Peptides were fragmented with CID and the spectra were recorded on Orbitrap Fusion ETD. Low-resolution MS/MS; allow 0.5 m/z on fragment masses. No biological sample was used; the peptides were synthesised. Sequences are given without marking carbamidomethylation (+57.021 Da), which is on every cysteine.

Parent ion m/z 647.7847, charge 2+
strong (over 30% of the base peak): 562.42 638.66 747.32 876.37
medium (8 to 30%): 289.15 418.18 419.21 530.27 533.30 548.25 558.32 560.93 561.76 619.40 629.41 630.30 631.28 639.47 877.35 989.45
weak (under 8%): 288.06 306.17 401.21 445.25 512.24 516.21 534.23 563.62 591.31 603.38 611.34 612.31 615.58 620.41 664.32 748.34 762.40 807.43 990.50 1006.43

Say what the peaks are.
289.15 y3 +GGR, 418.18 y4 +E, 533.30 y5 +D, 747.32 y7 +VD, 876.37 y8 +E, 989.45 y9 +L, 560.93 y10++ +M, 306.17 b3 +SSM, 419.21 b4 +L, 548.25 b5 +E, 762.40 b7 +VD, 1006.43 b9 +DE, 516.21 y5-NH3, 288.06 b3-H2O, 530.27 b5-H2O, 629.41 b6-H2O, 638.66 precursor-H2O++, 534.23 y5 13C, 630.30 b6-H2O 13C, 748.34 y7 13C, 990.50 y9 13C

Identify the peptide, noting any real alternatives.
SSMLEVDDEGGR
Confidence: almost certain
Could also be: none